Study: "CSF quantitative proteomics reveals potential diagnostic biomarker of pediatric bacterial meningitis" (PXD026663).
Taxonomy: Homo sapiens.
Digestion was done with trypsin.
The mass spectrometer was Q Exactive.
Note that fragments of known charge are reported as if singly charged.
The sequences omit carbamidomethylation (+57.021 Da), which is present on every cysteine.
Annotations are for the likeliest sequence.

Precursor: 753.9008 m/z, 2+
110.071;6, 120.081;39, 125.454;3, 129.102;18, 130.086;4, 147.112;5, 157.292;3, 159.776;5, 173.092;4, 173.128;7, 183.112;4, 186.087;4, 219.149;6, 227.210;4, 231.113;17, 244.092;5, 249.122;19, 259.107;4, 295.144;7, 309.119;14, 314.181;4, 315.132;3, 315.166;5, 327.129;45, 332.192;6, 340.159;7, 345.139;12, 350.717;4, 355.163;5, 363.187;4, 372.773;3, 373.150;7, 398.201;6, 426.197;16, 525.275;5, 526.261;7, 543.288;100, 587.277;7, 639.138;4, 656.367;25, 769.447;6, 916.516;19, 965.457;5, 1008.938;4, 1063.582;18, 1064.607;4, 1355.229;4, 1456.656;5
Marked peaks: 147.112 -> y1 | 332.192 -> y3 | 543.288 -> y5 | 656.367 -> y6 | 769.447 -> y7 | 916.516 -> y8 | 1063.582 -> y9 | 244.092 -> b3 | 345.139 -> b4 | 129.102 -> y1-H2O | 130.086 -> y1-NH3 | 314.181 -> y3-H2O | 315.166 -> y3-NH3 | 526.261 -> y5-NH3 | 327.129 -> b4-H2O | 426.197 -> b5-H2O | 173.092 -> int AT | 186.087 -> int QG | 295.144 -> int FF | 340.159 -> int PNQ | 120.081 -> F immonium
Peptide call: GDATVFFILPNQGK - high
Molecular formula: C70H107N17O20; Explained intensity: 69%